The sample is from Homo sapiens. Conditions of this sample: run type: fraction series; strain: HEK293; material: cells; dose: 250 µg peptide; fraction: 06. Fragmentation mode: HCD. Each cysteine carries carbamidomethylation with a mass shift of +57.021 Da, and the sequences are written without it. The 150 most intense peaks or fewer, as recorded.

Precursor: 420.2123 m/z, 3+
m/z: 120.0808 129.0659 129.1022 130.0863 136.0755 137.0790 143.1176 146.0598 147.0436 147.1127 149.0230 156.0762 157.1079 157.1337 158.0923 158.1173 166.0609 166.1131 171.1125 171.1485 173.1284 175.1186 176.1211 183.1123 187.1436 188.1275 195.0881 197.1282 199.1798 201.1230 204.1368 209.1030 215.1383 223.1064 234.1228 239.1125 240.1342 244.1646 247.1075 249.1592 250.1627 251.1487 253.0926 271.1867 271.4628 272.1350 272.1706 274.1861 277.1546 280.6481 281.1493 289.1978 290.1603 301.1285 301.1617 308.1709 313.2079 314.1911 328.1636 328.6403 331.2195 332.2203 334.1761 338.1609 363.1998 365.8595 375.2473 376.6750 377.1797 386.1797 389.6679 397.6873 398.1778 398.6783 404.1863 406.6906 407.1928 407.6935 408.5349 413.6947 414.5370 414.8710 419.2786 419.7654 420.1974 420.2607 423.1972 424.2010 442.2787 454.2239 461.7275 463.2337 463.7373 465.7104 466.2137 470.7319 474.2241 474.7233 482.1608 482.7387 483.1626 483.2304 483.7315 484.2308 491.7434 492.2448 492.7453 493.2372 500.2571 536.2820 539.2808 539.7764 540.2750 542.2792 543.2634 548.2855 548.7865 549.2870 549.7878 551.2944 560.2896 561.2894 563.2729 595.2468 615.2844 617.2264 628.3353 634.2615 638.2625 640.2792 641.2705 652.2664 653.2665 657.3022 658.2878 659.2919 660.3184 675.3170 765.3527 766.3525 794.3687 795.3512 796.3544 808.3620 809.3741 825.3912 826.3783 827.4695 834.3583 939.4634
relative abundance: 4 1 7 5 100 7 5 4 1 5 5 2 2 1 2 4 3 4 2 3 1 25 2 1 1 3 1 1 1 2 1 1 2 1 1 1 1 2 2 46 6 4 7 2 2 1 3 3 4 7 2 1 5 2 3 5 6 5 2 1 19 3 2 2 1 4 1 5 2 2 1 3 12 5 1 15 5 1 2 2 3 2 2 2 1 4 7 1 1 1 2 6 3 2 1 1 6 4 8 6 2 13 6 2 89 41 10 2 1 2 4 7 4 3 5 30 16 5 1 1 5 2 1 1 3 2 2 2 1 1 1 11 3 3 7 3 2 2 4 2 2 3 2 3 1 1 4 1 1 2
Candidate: YLGLHDNDRR
P(correct): 99%
PTMs: none
Molecular formula: C53H83N19O17
Precursor error: -5.0 ppm
Explained intensity: 77%
Bond coverage: 8 of 9
Order not fixed by the main ion series: N7-D8
Explained peaks: 175.1186: y1+, 331.2195: y2+, 166.1131: y2++, 560.2896: y4+, 280.6481: y4++, 675.3170: y5+, 338.1609: y5++, 406.6906: y6++, 463.2337: y7++, 491.7434: y8++, 328.1636: y8+++, 548.2855: y9++, 365.8595: y9+++, 277.1546: b2+, 334.1761: b3+, 157.1079: y1-H2O+, 158.0923: y1-NH3+, 313.2079: y2-H2O+, 314.1911: y2-NH3+, 542.2792: y4-H2O+, 543.2634: y4-NH3+, 272.1350: y4-NH3++, 657.3022: y5-H2O+, 658.2878: y5-NH3+, 794.3687: y6-H2O+, 795.3512: y6-NH3+, 397.6873: y6-H2O++, 398.1778: y6-NH3++, 454.2239: y7-H2O++, 482.7387: y8-H2O++, 483.2304: y8-NH3++, 539.2808: y9-H2O++, 539.7764: y9-NH3++, 249.1592: a2+, 414.5370: p-NH3+++, 143.1176: internal LG-CO, 171.1125: internal LG, 251.1487: internal LH, 253.0926: internal HD, 308.1709: internal GLH, 386.1797: internal NDR, 423.1972: internal GLHD, 482.1608: internal HDND, 136.0755: immonium Y, 137.0790: immonium Y isotope, 176.1211: y1+ isotope, 250.1627: a2+ isotope, 281.1493: y4++ isotope, 332.2203: y2+ isotope, 398.6783: y6-NH3++ isotope, 407.1928: y6++ isotope, 407.6935: y6++ 2nd isotope, 414.8710: p-NH3+++ isotope, 424.2010: internal GLHD isotope, 463.7373: y7++ isotope, 483.1626: internal HDND isotope, 483.7315: y8-NH3++ isotope, 484.2308: y8-NH3++ 2nd isotope, 492.2448: y8++ isotope, 492.7453: y8++ 2nd isotope, 540.2750: y9-NH3++ isotope, 548.7865: y9++ isotope, 549.2870: y9++ 2nd isotope, 549.7878: y9++ 3rd isotope, 561.2894: y4+ isotope, 659.2919: y5-NH3+ isotope, 796.3544: y6-NH3+ isotope